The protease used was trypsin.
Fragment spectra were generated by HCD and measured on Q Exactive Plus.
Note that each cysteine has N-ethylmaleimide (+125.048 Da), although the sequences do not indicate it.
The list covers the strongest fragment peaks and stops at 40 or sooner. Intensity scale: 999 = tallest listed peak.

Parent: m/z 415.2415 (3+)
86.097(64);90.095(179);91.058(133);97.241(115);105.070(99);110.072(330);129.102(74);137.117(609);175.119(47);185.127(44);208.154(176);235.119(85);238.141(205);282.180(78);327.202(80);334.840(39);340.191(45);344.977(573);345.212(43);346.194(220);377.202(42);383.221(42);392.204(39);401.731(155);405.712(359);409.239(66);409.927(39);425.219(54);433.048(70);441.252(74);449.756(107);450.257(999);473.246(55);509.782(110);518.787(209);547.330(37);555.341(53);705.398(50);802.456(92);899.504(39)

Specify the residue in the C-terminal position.
Arginine (R).

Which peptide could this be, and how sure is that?
AK(+8.01)HPPGTEK(+8.01)PR(+10.01)
Confidence in the match: very strong

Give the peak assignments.
110.072 (Imm-H) | 185.127 (y1) | 208.154 (b2) | 235.119 (internal-HP) | 282.180 (y2) | 327.202 (b3-H2O) | 340.191 (b7-H2O++) | 345.212 (b3) | 346.194 (y9+++) | 401.731 (y7++) | 409.239 (parent-H2O+++) | 441.252 (y8-H2O++) | 450.257 (y8++) | 509.782 (y9-H2O++) | 518.787 (y9++) | 547.330 (y4) | 705.398 (y6) | 802.456 (y7) | 899.504 (y8)